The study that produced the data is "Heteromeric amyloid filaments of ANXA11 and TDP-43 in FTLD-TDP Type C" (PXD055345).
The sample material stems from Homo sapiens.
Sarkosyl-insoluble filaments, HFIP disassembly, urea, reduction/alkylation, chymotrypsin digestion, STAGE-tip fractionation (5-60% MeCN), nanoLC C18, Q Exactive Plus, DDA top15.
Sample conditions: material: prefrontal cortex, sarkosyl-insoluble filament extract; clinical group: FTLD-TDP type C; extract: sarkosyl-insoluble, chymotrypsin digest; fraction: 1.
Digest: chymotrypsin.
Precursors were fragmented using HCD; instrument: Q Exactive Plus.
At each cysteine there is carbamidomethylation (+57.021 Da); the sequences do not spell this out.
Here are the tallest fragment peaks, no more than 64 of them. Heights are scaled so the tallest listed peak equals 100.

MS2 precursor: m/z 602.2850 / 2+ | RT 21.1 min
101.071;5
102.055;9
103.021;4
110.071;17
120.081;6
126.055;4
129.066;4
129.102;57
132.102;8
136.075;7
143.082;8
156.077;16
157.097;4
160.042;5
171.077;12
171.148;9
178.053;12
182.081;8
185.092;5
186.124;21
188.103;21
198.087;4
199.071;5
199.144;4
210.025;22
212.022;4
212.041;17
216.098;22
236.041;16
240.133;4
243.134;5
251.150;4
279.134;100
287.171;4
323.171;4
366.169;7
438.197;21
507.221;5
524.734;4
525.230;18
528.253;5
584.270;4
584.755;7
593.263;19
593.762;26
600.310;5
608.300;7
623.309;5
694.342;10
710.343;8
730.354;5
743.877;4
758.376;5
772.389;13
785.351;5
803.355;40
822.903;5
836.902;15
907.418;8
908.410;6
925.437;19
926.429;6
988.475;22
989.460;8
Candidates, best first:
#1 NTGKPPQDSPY	0.99
Elemental formula: C52H78N14O19
Theoretical neutral mass: 1202.5568 Da
Error: -1.1 ppm
Explained intensity: 42%
Backbone bonds with an ion: 5 of 10
Protein: Phytanoyl-CoA hydroxylase-interacting protein-like (PHYHIPL, Q96FC7)
Residues: 237-247
Precursor neutral mass: 1202.555 Da
Peaks accounted for:
101.071;5 [imm(Q)]
102.055;9 [unknown]
103.021;4 [unknown]
110.071;17 [unknown]
120.081;6 [unknown]
126.055;4 [unknown]
129.066;4 [unknown]
129.102;57 [unknown]
132.102;8 [unknown]
136.075;7 [imm(Y)]
143.082;8 [unknown]
156.077;16 [unknown]
157.097;4 [unknown]
160.042;5 [unknown]
171.077;12 [unknown]
171.148;9 [unknown]
178.053;12 [unknown]
182.081;8 [y1]
185.092;5 [unknown]
186.124;21 [unknown]
188.103;21 [a2]
198.087;4 [b2-18]
199.071;5 [b2-17]
199.144;4 [unknown]
210.025;22 [unknown]
212.022;4 [unknown]
212.041;17 [unknown]
216.098;22 [b2]
236.041;16 [unknown]
240.133;4 [unknown]
243.134;5 [unknown]
251.150;4 [unknown]
279.134;100 [y2]
287.171;4 [internal TGK]
323.171;4 [internal PPQ]
366.169;7 [y3]
438.197;21 [internal PPQD]
507.221;5 [unknown]
524.734;4 [unknown]
525.230;18 [internal PPQDS]
528.253;5 [unknown]
584.270;4 [unknown]
584.755;7 [unknown]
593.263;19 [unknown]
593.762;26 [unknown]
600.310;5 [unknown]
608.300;7 [unknown]
623.309;5 [unknown]
694.342;10 [unknown]
710.343;8 [unknown]
730.354;5 [unknown]
743.877;4 [unknown]
758.376;5 [unknown]
772.389;13 [unknown]
785.351;5 [y7-18]
803.355;40 [y7]
822.903;5 [unknown]
836.902;15 [unknown]
907.418;8 [b9-18]
908.410;6 [b9-17]
925.437;19 [b9]
926.429;6 [unknown]
988.475;22 [y9]
989.460;8 [unknown]